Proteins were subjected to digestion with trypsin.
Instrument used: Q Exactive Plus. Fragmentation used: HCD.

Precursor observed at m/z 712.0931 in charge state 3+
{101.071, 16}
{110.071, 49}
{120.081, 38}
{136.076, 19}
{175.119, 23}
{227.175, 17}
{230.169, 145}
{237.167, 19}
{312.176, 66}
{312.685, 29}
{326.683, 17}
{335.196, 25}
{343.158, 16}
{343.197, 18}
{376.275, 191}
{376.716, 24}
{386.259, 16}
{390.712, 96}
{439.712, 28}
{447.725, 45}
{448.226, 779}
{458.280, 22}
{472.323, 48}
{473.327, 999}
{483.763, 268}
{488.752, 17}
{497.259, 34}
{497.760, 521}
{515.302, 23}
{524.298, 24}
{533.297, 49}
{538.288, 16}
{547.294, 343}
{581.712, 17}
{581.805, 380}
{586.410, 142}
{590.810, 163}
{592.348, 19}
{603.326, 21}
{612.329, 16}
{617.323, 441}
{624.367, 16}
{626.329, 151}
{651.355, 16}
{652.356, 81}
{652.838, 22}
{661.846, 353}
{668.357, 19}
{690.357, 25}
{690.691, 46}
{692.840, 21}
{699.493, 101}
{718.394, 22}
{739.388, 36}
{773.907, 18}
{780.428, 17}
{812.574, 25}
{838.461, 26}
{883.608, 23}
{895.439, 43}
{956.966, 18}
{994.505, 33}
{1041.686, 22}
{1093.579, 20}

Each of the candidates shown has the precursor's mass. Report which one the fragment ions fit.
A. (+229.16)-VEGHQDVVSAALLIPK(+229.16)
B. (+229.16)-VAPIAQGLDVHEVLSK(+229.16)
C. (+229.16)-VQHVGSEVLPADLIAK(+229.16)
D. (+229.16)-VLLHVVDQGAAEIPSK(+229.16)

A fits best. Per candidate, the matched b and y ions number 23 for A, 1 for B, 3 for C and 1 for D.

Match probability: 99%
Marked peaks: 473.327 [y2+] | 448.226 [b6++] | 497.760 [b7++] | 617.323 [b10-H2O++] | 581.805 [b9-H2O++] | 661.846 [b11++] | 547.294 [b8++] | 376.275 [y1+] | 590.810 [b9++] | 626.329 [b10++] | 230.169 [intact tag] | 586.410 [y3+] | 699.493 [y4+] | 390.712 [b5++] | 652.356 [b4+] | 110.071 [imm. H] | 895.439 [b6+] | 994.505 [b7+] | 439.712 [b6-NH3++] | 812.574 [y5+] | 515.302 [b3+] | 883.608 [y6+] | 1041.686 [y8+] | 652.838 [b11-H2O++] | 718.394 [b12++] | 458.280 [b2+] | 1093.579 [b8+] | 237.167 [y2++] | 343.197 [internal-SAAL] | 488.752 [b7-H2O++] | 326.683 [b4++] | 227.175 [internal-LL] | 343.158 [internal-QDV] | 624.367 [a4+] | 538.288 [b8-H2O++] | 101.071 [imm. Q]